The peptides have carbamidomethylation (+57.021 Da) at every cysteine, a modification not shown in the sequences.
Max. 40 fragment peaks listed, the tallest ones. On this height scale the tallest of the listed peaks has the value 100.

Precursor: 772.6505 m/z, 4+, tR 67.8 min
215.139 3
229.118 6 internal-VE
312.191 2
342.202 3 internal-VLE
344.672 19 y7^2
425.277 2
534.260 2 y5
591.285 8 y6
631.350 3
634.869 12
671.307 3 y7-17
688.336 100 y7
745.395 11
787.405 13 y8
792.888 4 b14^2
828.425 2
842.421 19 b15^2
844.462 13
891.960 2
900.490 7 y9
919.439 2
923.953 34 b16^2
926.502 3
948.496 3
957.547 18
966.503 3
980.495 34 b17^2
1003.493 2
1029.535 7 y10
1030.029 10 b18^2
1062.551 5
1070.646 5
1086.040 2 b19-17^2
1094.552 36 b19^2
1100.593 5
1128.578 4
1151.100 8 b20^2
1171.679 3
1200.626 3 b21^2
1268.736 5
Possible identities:
* KPM[Oxidation]GLVLEEDERGNVYIVEIVPGSNASR, very likely, 90%
Chemical formula: C133H219N37O45S
Theoretical neutral mass: 3086.5706 Da
Mass error: +0.7 ppm
Intensity explained: 74%
Cleavages seen: 10 of 27
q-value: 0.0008
Neutral mass: 3086.573 Da
Residues the ladder does not order: K1-N14, S24-R28

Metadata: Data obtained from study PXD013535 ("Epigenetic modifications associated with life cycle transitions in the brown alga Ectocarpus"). Source species: Ectocarpus siliculosus. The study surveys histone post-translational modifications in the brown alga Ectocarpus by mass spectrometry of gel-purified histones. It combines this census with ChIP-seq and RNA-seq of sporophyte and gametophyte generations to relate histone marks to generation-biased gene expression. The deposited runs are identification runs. Sample details: strain: Ec32; material: histones from isolated nuclei; extract: acid-extracted histones, SDS-PAGE gel band, protease digest. Protease for the digest: trypsin. Instrument = Q Exactive HF-X; fragmentation = HCD.